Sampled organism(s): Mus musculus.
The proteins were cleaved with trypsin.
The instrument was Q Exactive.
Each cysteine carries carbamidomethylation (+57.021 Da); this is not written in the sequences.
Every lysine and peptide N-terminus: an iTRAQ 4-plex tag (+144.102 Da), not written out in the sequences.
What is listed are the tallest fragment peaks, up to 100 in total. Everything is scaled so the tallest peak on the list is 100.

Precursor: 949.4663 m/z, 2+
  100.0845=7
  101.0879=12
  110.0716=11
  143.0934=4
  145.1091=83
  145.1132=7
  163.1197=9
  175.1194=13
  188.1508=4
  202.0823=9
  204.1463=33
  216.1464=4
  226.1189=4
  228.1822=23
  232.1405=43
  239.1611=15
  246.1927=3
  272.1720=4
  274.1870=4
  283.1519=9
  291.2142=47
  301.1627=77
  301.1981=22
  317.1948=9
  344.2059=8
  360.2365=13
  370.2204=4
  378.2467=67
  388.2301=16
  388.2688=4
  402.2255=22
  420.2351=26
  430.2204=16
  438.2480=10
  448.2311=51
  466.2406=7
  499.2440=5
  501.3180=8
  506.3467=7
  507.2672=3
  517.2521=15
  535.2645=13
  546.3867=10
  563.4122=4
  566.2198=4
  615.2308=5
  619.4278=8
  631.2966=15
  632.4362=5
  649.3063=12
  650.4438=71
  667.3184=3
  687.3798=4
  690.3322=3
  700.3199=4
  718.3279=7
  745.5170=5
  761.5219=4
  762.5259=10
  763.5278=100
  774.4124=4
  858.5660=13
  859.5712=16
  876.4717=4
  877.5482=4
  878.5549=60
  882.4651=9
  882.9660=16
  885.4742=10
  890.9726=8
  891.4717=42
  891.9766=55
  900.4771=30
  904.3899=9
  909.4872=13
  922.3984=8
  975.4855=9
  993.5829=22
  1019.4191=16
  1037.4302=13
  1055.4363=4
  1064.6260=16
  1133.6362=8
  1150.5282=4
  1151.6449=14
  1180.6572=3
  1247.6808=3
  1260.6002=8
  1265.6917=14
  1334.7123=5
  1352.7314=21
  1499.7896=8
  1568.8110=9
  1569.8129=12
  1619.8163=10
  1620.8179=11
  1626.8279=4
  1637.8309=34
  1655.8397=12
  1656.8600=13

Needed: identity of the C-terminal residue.
Residue: lysine (K).

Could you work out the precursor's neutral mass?
A neutral mass of 1896.918 Da follows from (m/z − 1.00728) × 2.

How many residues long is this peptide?
Residues: 13.

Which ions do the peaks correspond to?
291.21 (y1 +K); 378.25 (y2 +S); 650.44 (y3 +K); 763.53 (y4 +I); 878.55 (y5 +D); 993.58 (y6 +D); 1064.63 (y7 +A); 1151.64 (y8 +S); 1265.69 (y9 +N); 1352.73 (y10 +S); 1499.79 (y11 +F); 232.14 (b1 +S); 274.19 (y1-NH3); 360.24 (y2-H2O); 632.44 (y3-H2O); 745.52 (y4-H2O); 1133.64 (y8-H2O); 1247.68 (y9-H2O); 1334.71 (y10-H2O); 1568.81 (y12-H3PO4); 301.16 (b2-H3PO4); 448.23 (b3-H3PO4); 535.26 (b4-H3PO4); 615.23 (b4-H2O); 649.31 (b5-H3PO4); 922.40 (b8-H3PO4); 1037.43 (b9-H3PO4); 204.15 (a1); 900.48 (precursor-H3PO4 2+); 202.08 (internal-SN); 501.32 (internal-DIK); 145.11 (whole tag); 1569.81 (y12-H3PO4 iso1)

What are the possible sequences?
#1 SS[Phospho]FSNSADDIKSK (confidence 85%)
#2 SSFS[Phospho]NSADDIKSK (confidence 15%)
The site of the modification is ambiguous.

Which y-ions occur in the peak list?
y1, y2, y3, y4, y5, y6, y7, y8, y9, y10 and y11.

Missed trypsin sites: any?
1, after K11.